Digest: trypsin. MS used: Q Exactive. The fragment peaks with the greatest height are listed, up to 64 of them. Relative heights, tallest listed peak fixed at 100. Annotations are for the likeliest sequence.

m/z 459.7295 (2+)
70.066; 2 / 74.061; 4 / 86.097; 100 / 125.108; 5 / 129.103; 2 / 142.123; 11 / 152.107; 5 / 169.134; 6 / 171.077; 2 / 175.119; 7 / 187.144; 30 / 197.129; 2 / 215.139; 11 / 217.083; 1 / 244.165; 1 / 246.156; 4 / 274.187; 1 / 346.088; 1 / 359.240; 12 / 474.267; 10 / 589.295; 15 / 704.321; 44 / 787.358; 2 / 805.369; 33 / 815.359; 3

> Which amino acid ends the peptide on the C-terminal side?
R (arginine).

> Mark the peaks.
175.119 [y1 +R], 246.156 [y2 +A], 359.240 [y3 +L], 474.267 [y4 +D], 589.295 [y5 +D], 704.321 [y6 +D], 805.369 [y7 +T], 215.139 [b2 +LT], 787.358 [y7-H2O], 197.129 [b2-H2O], 187.144 [a2], 217.083 [int TD], 346.088 [int DDD], 74.061 [imm(T)], 86.097 [imm(L/I)]

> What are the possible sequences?
LTDDDLAR (confidence 99%)

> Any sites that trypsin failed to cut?
No missed sites.

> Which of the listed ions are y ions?
y1, y2, y3, y4, y5, y6 and y7.

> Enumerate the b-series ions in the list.
b2.

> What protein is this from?
CsbD family protein (F7D13_05495, A0ABX6EGI7, Methylocystis rosea), residues 24 to 31 (not unique: other genes encoding it, 1).